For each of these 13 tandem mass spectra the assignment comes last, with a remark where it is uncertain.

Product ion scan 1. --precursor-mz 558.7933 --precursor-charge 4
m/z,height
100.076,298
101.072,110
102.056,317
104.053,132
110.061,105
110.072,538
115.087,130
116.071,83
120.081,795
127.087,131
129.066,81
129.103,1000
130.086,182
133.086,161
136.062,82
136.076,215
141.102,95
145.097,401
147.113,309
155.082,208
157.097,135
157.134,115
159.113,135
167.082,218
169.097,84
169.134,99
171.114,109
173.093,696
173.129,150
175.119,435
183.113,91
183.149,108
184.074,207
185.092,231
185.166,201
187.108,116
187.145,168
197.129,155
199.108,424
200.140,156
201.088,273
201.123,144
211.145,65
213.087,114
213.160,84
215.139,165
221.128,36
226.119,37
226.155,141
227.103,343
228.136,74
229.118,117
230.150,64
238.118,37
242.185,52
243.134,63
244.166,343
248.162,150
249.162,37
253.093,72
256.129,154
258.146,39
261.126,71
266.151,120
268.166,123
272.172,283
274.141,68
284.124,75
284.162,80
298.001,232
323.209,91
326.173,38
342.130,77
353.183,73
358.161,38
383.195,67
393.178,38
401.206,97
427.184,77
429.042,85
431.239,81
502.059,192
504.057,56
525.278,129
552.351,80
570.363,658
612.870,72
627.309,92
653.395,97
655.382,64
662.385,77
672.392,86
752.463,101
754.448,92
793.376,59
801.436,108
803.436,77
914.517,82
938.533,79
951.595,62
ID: ATLDPEPSVSSVAKVT[Phospho]PPKTK (0.80); else ATLDPEPSVS[Phospho]SVAKVTPPKTK (0.10); else ATLDPEPSVSS[Phospho]VAKVTPPKTK (0.05)
Protein match: Uncharacterized protein (NCU02601, V5IQU2)
Identified fragments for the leading candidate: 102.056 (imm E); 116.071 (y2-NH3^2+); 129.103 (y1-H2O); 130.086 (y1-NH3); 145.097 (a2); 147.113 (y1); 155.082 (b2-H2O); 173.093 (b2); 230.150 (y2-H2O); 248.162 (y2); 256.129 (internal SVS-H2O); 258.146 (internal SVA); 266.151 (internal PSV-H2O); 268.166 (b3-H2O); 274.141 (internal SVS); 284.162 (internal PSV); 323.209 (internal PPK); 326.173 (internal LDP); 342.130 (internal DPE); 383.195 (b4-H2O); 401.206 (b4); 552.351 (y5-H2O); 570.363 (y5); 612.870 (y12-H3PO4^2+); 627.309 (b6); 653.395 (y6-H3PO4); 752.463 (y7-H3PO4); 754.448 (y15-H3PO4^2+); 793.376 (b8-H2O); 803.436 (y15^2+); 951.595 (y9-H3PO4)

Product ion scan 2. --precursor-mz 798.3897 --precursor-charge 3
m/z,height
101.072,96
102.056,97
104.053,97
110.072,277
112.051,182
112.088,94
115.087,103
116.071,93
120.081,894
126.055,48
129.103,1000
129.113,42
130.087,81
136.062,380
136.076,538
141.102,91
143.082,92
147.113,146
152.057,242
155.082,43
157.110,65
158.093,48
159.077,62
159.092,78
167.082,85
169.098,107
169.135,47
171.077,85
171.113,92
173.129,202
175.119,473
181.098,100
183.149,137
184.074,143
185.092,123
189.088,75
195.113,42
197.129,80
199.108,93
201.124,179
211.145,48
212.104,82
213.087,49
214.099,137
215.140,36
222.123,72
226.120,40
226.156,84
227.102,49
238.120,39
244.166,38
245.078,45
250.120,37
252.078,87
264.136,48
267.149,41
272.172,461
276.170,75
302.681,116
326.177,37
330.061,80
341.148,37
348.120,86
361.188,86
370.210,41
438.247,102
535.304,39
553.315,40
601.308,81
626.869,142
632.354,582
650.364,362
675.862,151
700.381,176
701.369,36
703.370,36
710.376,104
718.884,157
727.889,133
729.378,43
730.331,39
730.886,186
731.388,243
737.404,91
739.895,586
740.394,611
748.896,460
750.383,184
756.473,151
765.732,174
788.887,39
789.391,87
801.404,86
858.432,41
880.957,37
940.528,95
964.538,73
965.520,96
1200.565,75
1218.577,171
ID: RQSSAAVSASTGDLGFKPPPS[Phospho]PR (0.90); else RQSSAAVSAST[Phospho]GDLGFKPPPSPR (0.05)
Precursor error: -2.7 ppm
Protein match: non-specific serine/threonine protein kinase (stk-12, Q7S2I4)
Order taken from the database: R1-A6, S8-A9, S10-D13, L14-K17, P19-S21
Identified fragments for the leading candidate: 101.072 (imm Q); 112.088 (imm R-NH3); 120.081 (imm F); 129.113 (a1); 157.110 (y1-H2O); 158.093 (y1-NH3); 175.119 (y1); 272.172 (y2); 438.247 (y4-H3PO4); 535.304 (y5-H3PO4); 601.308 (b6); 632.354 (y6-H3PO4); 675.862 (y13-H3PO4^2+); 700.381 (b7); 730.331 (y6); 765.732 (prec-H3PO4^3+); 858.432 (b9); 880.957 (b18^2+); 964.538 (y9-H3PO4); 1200.565 (b13-H2O); 1218.577 (b13)

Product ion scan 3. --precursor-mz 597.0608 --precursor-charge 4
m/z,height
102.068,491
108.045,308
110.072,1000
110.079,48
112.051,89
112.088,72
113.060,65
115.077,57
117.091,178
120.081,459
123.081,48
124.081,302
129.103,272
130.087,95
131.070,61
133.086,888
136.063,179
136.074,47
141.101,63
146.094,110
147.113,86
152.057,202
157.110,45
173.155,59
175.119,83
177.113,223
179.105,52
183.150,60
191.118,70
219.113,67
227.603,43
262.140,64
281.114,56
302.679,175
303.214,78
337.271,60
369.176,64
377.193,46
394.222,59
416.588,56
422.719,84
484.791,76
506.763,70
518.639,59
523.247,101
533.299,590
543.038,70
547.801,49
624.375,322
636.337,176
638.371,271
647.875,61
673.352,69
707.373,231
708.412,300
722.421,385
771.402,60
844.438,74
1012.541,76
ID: RFAAPSRPLS[Phospho]PLPAHALFNDK (0.70); else RFAAPS[Phospho]RPLSPLPAHALFNDK (0.20)
Protein match: Probable ATP-citrate synthase subunit 1 (B14D6.310, Q8X097)
Identified fragments for the leading candidate: 110.072 (imm H); 112.088 (imm R-NH3); 120.081 (imm F); 129.103 (y1-H2O); 130.087 (y1-NH3); 147.113 (y1); 179.105 (b3-H2O^2+); 191.118 (internal FA-CO); 219.113 (internal FA); 262.140 (y2); 377.193 (internal PAHA); 422.719 (y7^2+); 506.763 (y9^2+); 523.247 (y4); 533.299 (b10-H3PO4^2+); 636.337 (y5); 638.371 (b12-H3PO4^2+); 707.373 (y6); 722.421 (b14-H3PO4^2+); 771.402 (b14^2+); 844.438 (y7)

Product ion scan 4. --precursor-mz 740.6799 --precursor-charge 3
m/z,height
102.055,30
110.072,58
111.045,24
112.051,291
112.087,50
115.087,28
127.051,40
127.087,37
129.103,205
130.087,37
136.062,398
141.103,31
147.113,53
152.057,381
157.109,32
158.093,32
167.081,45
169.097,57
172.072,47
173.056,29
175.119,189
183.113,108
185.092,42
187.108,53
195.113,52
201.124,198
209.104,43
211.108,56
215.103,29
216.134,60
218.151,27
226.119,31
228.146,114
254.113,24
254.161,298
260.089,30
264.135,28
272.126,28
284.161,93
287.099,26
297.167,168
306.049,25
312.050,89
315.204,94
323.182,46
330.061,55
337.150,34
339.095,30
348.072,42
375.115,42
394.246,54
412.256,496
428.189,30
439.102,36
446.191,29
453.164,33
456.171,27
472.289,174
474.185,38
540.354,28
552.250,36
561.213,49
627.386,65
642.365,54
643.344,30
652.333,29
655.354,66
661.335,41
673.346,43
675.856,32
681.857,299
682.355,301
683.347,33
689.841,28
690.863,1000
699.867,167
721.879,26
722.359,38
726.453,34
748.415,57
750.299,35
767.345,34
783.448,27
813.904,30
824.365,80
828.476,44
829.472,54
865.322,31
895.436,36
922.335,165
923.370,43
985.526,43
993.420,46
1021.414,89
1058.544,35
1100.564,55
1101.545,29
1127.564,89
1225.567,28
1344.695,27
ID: RAS[Phospho]PSGNDGVVDGSDVSKPPAK (0.95)
Precursor error: -1.8 ppm
Protein match: Myb-like domain-containing protein (NCU01991, Q7SFP0)
Order taken from the database: R1-A2, S3-N7, G13-D15
Identified fragments: 112.087 (imm R-NH3); 129.103 (y1-H2O); 130.087 (y1-NH3); 147.113 (y1); 201.124 (y2-NH3); 218.151 (y2); 228.146 (b2); 260.089 (internal DGS); 272.126 (internal DGV); 287.099 (internal GND); 297.167 (b3-H3PO4); 315.204 (y3); 375.115 (internal DGSD); 394.246 (y4-H2O); 412.256 (y4); 453.164 (b9-NH3^2+); 474.185 (b4-H2O); 540.354 (y5); 561.213 (b5-H2O); 627.386 (y6); 726.453 (y7); 750.299 (b7); 767.345 (b8-H3PO4); 824.365 (b9-H3PO4); 865.322 (b8); 922.335 (b9); 985.526 (y10); 993.420 (a10); 1021.414 (b10); 1100.564 (y11)

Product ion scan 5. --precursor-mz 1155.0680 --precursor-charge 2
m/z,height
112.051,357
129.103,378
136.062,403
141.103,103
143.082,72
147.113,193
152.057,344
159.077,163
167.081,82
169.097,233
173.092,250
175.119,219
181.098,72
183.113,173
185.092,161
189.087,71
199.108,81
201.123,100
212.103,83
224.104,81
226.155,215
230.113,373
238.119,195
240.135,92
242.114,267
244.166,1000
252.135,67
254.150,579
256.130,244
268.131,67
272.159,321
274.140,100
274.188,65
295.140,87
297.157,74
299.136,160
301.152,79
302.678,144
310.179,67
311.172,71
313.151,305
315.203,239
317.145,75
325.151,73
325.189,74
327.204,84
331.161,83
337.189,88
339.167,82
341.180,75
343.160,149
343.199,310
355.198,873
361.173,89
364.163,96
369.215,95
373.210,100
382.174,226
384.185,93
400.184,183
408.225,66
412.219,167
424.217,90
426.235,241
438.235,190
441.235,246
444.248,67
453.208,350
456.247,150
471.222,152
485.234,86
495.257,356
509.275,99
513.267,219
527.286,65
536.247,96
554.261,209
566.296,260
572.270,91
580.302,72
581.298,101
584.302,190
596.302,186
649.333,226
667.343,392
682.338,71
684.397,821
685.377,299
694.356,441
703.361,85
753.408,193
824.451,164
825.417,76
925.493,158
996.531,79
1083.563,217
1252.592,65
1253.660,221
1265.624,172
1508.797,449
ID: LSAASTATPSAVASATAS[Phospho]PTLEPK (0.98)
Precursor error: +0.7 ppm
Protein match: Glycogenin (gnn, V5ILS6)
Order taken from the database: L1-S2, S5-T8, P9-V12, A13-S18, P19-L21
Identified fragments: 129.103 (y1-H2O); 147.113 (y1); 183.113 (b2-H2O); 201.123 (b2); 212.103 (internal SAA-H2O); 226.155 (y2-H2O); 230.113 (internal SAA); 238.119 (internal PSA-H2O); 244.166 (y2); 254.150 (b3-H2O); 256.130 (internal PSA); 272.159 (b3); 274.140 (internal TAT); 315.203 (a4); 317.145 (internal SAAS); 325.189 (b4-H2O); 331.161 (internal AAST); 343.199 (b4); 355.198 (y3-H2O); 361.173 (internal STAT); 373.210 (y3); 412.219 (b5-H2O); 426.235 (internal PSAVA); 441.235 (internal PTLE); 513.267 (b6-H2O); 584.302 (b7-H2O); 684.397 (y6); 703.361 (b8); 753.408 (y7-H3PO4); 824.451 (y8-H3PO4); 925.493 (y9-H3PO4); 996.531 (y10-H3PO4); 1083.563 (y11-H3PO4); 1252.592 (y12); 1253.660 (y13-H3PO4); 1508.797 (y16-H3PO4)

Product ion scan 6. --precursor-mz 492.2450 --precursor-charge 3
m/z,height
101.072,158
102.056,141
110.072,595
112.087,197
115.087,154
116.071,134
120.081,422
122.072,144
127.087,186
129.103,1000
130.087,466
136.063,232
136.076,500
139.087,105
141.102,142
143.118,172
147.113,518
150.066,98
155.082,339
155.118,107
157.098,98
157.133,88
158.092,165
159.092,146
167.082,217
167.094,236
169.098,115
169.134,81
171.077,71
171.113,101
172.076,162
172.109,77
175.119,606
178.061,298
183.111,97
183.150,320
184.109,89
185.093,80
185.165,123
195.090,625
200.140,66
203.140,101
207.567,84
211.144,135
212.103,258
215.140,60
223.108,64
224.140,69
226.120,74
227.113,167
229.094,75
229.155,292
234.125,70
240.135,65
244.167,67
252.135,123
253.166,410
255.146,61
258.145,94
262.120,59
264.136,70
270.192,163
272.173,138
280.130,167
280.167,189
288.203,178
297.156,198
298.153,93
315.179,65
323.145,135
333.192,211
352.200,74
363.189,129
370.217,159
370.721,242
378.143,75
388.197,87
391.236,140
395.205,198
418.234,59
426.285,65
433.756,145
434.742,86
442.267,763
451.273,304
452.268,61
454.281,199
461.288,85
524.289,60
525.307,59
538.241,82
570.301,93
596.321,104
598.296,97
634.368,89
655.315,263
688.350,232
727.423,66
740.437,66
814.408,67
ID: GHQASGVS[Phospho]PIKWK (0.99)
Precursor error: +0.1 ppm
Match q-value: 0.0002
Protein match: DASH complex subunit ASK1 (NCU05280, Q7S8K5)
Order taken from the database: G1-H2, A4-G6, V7-I10
Identified fragments: 101.072 (imm Q); 110.072 (imm H); 129.103 (y1-H2O); 130.087 (y1-NH3); 147.113 (y1); 159.092 (imm W); 167.094 (a2); 195.090 (b2); 323.145 (b3); 333.192 (y2); 370.721 (y6-H3PO4^2+); 461.288 (y3); 538.241 (b6); 740.437 (y6-H3PO4)

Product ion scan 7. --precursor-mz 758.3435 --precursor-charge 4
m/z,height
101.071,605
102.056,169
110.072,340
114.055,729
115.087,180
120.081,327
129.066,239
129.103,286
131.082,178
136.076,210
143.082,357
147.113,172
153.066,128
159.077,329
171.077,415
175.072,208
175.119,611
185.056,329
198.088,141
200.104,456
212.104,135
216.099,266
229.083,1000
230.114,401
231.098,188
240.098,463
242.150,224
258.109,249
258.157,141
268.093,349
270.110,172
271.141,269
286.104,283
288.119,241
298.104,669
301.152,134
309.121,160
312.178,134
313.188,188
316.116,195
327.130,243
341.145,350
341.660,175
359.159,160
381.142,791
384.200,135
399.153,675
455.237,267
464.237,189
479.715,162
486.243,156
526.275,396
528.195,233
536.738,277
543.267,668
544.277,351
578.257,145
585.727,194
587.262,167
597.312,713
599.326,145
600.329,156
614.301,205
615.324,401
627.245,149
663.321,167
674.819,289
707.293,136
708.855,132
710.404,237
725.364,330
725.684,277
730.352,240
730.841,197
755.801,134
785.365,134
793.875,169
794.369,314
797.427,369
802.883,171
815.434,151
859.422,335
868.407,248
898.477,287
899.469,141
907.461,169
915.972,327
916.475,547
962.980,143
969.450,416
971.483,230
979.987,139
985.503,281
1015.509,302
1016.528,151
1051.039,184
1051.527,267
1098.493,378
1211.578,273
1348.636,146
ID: [Acetyl]-ADSTEQSAAAQLLQQHLETAS[Phospho]NAGSSHR (0.85); else [Acetyl]-ADSTEQSAAAQLLQQHLET[Phospho]ASNAGSSHR (0.10)
Precursor error: -0.9 ppm
Protein match: RNA binding effector protein Scp160 (NCU03897, V5IM50)
Order taken from the database: T4-N22
Identified fragments for the leading candidate: 101.071 (imm Q); 102.056 (imm E); 110.072 (imm H); 114.055 (b1); 175.119 (y1); 198.088 (internal AGS-H2O); 212.104 (internal SAA-H2O); 216.099 (internal AGS); 229.083 (b2); 230.114 (internal SAA); 271.141 (internal AAQ); 288.119 (a3); 298.104 (b3-H2O); 301.152 (internal SAAA); 312.178 (y2); 313.188 (internal AQL); 316.116 (b3); 341.145 (internal TEQ-H2O); 359.159 (internal TEQ); 399.153 (b4-H2O); 486.243 (y4); 528.195 (b5-H2O); 543.267 (y5); 614.301 (y6); 674.819 (y13-H3PO4^2+); 802.883 (y15-H3PO4^2+); 859.422 (y16-H3PO4^2+); 868.407 (y9-H3PO4); 915.972 (y17-H3PO4^2+); 916.475 (y17-H3PO4^2+ isotope); 969.450 (y10-H3PO4); 979.987 (y18-H3PO4^2+); 1015.509 (y19-H3PO4^2+); 1051.039 (y20-H3PO4^2+); 1098.493 (y11-H3PO4); 1211.578 (y12-H3PO4); 1348.636 (y13-H3PO4)

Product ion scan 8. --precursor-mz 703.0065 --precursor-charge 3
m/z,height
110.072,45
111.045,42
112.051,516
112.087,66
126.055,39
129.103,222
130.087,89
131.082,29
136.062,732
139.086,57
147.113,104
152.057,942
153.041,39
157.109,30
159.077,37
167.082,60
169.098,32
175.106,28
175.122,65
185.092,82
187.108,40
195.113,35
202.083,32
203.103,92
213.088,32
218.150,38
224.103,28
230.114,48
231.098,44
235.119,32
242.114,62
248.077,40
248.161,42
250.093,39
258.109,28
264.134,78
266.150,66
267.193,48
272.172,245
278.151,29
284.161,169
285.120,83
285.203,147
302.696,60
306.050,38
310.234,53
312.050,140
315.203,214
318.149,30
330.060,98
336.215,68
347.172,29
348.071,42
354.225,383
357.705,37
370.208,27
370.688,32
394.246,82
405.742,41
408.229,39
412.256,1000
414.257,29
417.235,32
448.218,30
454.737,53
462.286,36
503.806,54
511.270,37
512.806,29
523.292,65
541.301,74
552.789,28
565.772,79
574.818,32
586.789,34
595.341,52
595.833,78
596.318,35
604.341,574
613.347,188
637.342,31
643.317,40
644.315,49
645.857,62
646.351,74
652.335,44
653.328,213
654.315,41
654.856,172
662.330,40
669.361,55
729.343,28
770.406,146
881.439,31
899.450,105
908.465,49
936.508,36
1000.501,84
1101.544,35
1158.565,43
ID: RKS[Phospho]PPTTTGTTETQEPPAK (0.95)
Precursor error: -0.8 ppm
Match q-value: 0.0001
Protein match: NOL1/NOP2/Sun domain family protein (NCU00308, Q7RZQ6)
Order taken from the database: R1-K2, S3-T8
Identified fragments: 112.087 (imm R-NH3); 129.103 (y1-H2O); 130.087 (y1-NH3); 147.113 (y1); 218.150 (y2); 266.150 (internal PPA); 267.193 (b2-H2O); 285.203 (b2); 315.203 (y3); 354.225 (b3-H3PO4); 394.246 (y4-H2O); 412.256 (y4); 523.292 (y5-H2O); 541.301 (y5); 652.335 (y6-NH3); 669.361 (y6); 729.343 (b6-H2O); 770.406 (y7); 881.439 (y8-H2O); 899.450 (y8); 1000.501 (y9); 1101.544 (y10); 1158.565 (y11)

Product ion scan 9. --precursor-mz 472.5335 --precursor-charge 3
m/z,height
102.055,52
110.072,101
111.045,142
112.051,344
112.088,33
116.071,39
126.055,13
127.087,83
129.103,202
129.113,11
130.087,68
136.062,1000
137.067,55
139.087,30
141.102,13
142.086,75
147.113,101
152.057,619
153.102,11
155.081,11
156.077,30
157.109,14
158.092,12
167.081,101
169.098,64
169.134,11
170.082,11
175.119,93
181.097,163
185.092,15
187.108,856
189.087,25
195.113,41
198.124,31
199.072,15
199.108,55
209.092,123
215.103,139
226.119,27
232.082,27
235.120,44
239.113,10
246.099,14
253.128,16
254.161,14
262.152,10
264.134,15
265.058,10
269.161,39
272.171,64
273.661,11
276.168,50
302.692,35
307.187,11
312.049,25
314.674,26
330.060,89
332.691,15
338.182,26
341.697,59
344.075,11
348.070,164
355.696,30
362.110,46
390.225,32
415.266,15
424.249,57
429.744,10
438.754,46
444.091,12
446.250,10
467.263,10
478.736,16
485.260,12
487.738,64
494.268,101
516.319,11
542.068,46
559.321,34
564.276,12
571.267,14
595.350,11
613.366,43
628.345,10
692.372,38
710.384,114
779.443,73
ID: TSALST[Phospho]PGPAT[Phospho]PR (0.35); else TSALS[Phospho]TPGPAT[Phospho]PR (0.20); else TSALS[Phospho]T[Phospho]PGPATPR (0.15); else anything else (0.30)
Identified fragments for the leading candidate: 112.088 (imm R-NH3); 129.113 (imm R); 157.109 (y1-H2O); 158.092 (y1-NH3); 175.119 (y1); 189.087 (b2); 254.161 (y2-H2O); 262.152 (y5-H3PO4^2+); 272.171 (y2)

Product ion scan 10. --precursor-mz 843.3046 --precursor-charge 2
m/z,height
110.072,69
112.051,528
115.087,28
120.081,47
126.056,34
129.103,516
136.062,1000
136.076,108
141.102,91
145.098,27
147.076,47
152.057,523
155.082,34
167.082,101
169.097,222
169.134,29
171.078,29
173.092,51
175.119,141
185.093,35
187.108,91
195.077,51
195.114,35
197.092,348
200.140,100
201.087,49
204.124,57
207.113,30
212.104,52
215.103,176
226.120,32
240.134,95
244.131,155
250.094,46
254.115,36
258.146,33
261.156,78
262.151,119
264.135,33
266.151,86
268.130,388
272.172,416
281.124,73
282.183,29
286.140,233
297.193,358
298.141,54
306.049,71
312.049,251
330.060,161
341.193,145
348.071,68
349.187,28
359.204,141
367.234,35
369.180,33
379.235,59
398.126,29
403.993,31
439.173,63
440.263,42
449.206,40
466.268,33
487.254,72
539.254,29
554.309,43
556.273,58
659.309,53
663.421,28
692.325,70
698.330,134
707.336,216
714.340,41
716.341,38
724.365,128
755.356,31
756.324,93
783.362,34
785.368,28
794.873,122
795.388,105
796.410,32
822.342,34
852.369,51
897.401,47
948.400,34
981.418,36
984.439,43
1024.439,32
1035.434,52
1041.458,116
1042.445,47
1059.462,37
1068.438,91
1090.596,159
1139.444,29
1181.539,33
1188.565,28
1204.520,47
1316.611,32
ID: [Acetyl]-ATAYGS[Phospho]NSC[Carbamidomethyl]NVS[Phospho]PR (0.80); else [Acetyl]-ATAYGSNS[Phospho]C[Carbamidomethyl]NVS[Phospho]PR (0.20)
Protein match: C6 finger domain-containing protein (NCU01243, Q7S783)
Identified fragments for the leading candidate: 136.076 (imm Y); 175.119 (y1); 187.108 (a2); 197.092 (b2-H2O); 215.103 (b2); 258.146 (a3); 268.130 (b3-H2O); 272.172 (y2); 286.140 (b3); 341.193 (y3-H3PO4); 439.173 (y3); 440.263 (y4-H3PO4); 449.206 (b4); 554.309 (y5-H3PO4); 714.340 (y6-H3PO4)

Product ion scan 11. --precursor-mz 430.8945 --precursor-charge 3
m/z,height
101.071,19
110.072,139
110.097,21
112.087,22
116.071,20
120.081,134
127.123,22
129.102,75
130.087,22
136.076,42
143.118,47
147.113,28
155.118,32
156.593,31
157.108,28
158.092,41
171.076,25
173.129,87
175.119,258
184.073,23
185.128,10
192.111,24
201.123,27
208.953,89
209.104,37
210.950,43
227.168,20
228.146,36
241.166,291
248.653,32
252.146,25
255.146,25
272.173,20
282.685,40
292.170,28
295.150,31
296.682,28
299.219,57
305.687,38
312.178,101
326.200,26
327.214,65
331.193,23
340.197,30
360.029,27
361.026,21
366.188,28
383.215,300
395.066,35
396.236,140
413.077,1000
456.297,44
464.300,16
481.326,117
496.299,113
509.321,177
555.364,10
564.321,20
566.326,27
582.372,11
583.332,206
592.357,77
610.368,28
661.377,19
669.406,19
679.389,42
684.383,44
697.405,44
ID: RAVS[Phospho]LTSLAHR (0.99)
Precursor error: +0.9 ppm
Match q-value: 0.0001
Protein match: Xaa-Pro aminopeptidase (NCU00154, U9W8D5)
Order taken from the database: R1-A2, S4-L5
Identified fragments: 110.072 (imm H); 112.087 (imm R-NH3); 156.593 (y2^2+); 157.108 (y1-H2O); 158.092 (y1-NH3); 173.129 (internal SL-CO); 175.119 (y1); 185.128 (internal LA); 192.111 (y3^2+); 201.123 (internal SL); 209.104 (internal AH); 228.146 (b2); 248.653 (y4^2+); 292.170 (y5^2+); 295.150 (y2-NH3); 299.219 (a3); 305.687 (b6-H3PO4^2+); 312.178 (y2); 327.214 (b3); 366.188 (y3-NH3); 383.215 (y3); 396.236 (b4-H3PO4); 496.299 (y4); 509.321 (b5-H3PO4); 583.332 (y5); 610.368 (b6-H3PO4); 684.383 (y6); 697.405 (b7-H3PO4)

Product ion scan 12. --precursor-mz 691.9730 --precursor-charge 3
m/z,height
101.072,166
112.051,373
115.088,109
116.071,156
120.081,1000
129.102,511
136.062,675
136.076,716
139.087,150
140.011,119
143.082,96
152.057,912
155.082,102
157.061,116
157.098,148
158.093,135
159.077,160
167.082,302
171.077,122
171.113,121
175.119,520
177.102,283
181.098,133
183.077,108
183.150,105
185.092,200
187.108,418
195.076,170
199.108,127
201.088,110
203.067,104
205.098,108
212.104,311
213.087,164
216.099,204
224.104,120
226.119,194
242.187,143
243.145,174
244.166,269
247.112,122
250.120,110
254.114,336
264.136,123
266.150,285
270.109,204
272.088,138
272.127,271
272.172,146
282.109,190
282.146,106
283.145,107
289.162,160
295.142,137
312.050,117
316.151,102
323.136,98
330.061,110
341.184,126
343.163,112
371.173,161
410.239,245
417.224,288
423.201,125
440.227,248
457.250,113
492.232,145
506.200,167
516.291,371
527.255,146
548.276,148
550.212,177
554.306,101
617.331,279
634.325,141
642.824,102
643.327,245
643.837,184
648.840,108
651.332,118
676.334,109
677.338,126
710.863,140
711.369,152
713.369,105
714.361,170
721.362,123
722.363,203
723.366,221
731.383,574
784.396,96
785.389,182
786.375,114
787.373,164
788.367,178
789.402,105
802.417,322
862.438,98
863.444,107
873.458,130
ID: KNS[Phospho]QPNYSSDAANTVQNR (0.85); else KNSQPNYS[Phospho]SDAANTVQNR (0.05)
Precursor error: +2.8 ppm
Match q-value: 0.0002
Protein match: Swi4 (NCU07246, Q7RW59)
Order taken from the database: K1-N2, S3-D10
Identified fragments for the leading candidate: 101.072 (imm Q); 136.076 (imm Y); 158.093 (y1-NH3); 175.119 (y1); 226.119 (b2-NH3); 243.145 (b2); 289.162 (y2); 417.224 (y3); 440.227 (b4-H3PO4); 516.291 (y4); 617.331 (y5); 651.332 (b6-H3PO4); 713.369 (y6-H2O); 714.361 (y6-NH3); 731.383 (y6); 784.396 (y7-H2O); 785.389 (y7-NH3); 802.417 (y7); 873.458 (y8)

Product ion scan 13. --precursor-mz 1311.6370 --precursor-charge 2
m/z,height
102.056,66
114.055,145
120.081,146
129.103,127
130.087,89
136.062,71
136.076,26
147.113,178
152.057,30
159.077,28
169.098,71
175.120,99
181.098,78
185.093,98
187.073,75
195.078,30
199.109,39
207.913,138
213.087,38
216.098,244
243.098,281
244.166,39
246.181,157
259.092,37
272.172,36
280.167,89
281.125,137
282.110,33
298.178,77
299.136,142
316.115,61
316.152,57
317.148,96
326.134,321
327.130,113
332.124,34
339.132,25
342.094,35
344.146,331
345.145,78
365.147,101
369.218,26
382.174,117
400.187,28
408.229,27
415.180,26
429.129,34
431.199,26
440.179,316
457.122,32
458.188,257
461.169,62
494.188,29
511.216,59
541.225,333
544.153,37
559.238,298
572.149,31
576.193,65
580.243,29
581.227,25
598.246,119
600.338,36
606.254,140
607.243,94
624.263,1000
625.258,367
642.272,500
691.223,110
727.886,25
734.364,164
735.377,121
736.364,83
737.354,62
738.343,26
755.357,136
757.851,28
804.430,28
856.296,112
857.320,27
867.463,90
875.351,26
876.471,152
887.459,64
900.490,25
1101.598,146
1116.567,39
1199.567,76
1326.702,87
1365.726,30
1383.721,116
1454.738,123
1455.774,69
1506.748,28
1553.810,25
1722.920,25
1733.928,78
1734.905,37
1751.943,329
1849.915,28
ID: [Acetyl]-AETNTTIPTVAGPISEVRSS[Phospho]QDVK (0.50); else [Acetyl]-AETNTTIPTVAGPISEVRS[Phospho]SQDVK (0.45)
Protein match: MFS peptide transporter (NCU05079, Q7RWK5)
Identified fragments for the leading candidate: 102.056 (imm E); 114.055 (b1); 129.103 (y1-H2O); 130.087 (y1-NH3); 147.113 (y1); 181.098 (internal PT-H2O); 199.109 (internal PT); 216.098 (internal TN); 243.098 (b2); 246.181 (y2); 280.167 (internal PTV-H2O); 298.178 (internal PTV); 299.136 (internal TNT-H2O); 316.152 (a3); 317.148 (internal TNT); 326.134 (b3-H2O); 344.146 (b3); 440.179 (b4-H2O); 458.188 (b4); 541.225 (b5-H2O); 559.238 (b5); 642.272 (b6-H2O); 727.886 (y14-H3PO4^2+); 755.357 (b7-H2O); 876.471 (y17-H3PO4^2+); 900.490 (y8-H3PO4); 1116.567 (y10-H3PO4); 1326.702 (y12-H3PO4); 1383.721 (y13-H3PO4); 1751.943 (y17-H3PO4); 1849.915 (y17)

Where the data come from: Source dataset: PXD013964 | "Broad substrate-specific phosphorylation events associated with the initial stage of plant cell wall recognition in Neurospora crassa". Material from Neurospora crassa was analysed. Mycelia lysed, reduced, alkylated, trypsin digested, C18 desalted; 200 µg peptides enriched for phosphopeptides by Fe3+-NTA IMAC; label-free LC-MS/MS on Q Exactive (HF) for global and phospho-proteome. Protease for the digest: trypsin.